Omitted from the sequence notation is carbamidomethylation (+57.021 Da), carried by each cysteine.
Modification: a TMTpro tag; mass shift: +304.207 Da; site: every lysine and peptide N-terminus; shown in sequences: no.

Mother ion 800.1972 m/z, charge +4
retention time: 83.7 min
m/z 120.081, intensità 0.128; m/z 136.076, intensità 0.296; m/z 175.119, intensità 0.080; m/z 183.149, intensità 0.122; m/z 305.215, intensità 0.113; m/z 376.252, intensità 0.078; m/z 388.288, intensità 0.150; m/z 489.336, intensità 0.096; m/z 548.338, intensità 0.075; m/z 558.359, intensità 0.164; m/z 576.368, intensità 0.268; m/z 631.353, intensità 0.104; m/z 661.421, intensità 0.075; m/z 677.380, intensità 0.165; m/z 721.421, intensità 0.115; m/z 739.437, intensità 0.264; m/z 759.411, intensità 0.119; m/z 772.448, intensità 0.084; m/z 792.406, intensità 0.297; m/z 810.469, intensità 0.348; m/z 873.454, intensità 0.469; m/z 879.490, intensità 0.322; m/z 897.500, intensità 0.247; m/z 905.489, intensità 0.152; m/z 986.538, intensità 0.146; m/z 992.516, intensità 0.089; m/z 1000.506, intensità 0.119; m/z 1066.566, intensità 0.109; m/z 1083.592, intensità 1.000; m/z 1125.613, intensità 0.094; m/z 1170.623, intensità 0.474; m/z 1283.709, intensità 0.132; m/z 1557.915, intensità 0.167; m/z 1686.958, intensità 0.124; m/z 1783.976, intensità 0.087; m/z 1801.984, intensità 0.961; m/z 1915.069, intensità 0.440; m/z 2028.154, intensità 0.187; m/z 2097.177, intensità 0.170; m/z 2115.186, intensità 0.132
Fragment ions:
175.119: y_1
631.353: y_5
759.411: y_6
873.454: y_7
986.538: y_8
1083.592: y_9
1170.623: y_10
1283.709: y_11
376.252: b_1
489.336: b_2
576.368: b_3
739.437: b_4
810.469: b_5
897.500: b_6
1125.613: b_8
1557.915: b_9
1686.958: b_10
1801.984: b_11
1915.069: b_12
2028.154: b_13
2115.186: b_14
1066.566: y_9-17
558.359: b_3-18
721.421: b_4-18
879.490: b_6-18
1783.976: b_11-18
2097.177: b_14-18
548.338: internal DK
661.421: internal LDK
677.380: internal DKE
792.406: internal DKED
136.076: immonium Y
305.215: whole tag
First choice: ALSYASLDKEDLLSPINQNTLQR (confident)
Elemental formula: C128[13C]14H235N33[15N]4O45
Theoretical neutral mass: 3196.7589 Da
Precursor error: +0.3 ppm
Bonds covered: 18 of 22

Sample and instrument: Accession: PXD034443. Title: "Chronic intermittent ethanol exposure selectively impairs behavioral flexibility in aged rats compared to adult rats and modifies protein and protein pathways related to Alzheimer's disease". Species of origin: Rattus norvegicus. Recorded for this sample: material: hippocampus; time: aged (70 weeks old at start); tmt mix: ethanol gavage and water gavage rats; fraction: 9. Peptides were generated by digestion with trypsin. Instrument | Q Exactive HF.